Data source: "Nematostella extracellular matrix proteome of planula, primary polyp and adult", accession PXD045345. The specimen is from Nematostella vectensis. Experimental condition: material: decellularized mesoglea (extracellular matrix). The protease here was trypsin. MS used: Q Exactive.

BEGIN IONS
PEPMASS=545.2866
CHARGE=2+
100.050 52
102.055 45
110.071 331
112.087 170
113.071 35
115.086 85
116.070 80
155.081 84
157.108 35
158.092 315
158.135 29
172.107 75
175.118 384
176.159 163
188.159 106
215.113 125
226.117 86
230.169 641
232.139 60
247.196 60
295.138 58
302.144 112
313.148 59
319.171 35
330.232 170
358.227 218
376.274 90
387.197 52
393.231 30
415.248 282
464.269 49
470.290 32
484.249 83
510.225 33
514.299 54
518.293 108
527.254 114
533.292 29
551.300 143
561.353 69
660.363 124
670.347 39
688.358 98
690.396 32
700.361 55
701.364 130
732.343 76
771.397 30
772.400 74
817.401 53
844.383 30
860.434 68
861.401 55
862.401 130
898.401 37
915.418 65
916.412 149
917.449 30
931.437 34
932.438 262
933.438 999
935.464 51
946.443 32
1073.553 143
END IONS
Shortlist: {"(+229.16)-QGMPGASGR": 0.99}
Elemental formula: C41[13C]4H77N14[15N]O14S | Calculated monoisotopic mass: 1088.5600 Da | Explained intensity: 41% | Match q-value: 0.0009 | Source protein: Uncharacterized protein (NEMVEDRAFT_v1g204742, A7S046) | Residues: 702-710 | Precursor neutral mass: 1088.559 Da | Order not shown by the fragments: M3-G5
Fragment matches: 112.087 is immonium R-NH3, 157.108 is y1-H2O, 158.092 is y1-NH3, 175.118 is y1, 215.113 is y2-NH3, 226.117 is internal PGA, 230.169 is cleaved tag, 232.139 is y2, 302.144 is y3-NH3, 313.148 is internal PGAS, 319.171 is y3, 330.232 is a1, 358.227 is b1, 415.248 is b2, 518.293 is a3, 527.254 is y6-NH3, 700.361 is b5, 732.343 is y8, 771.397 is b6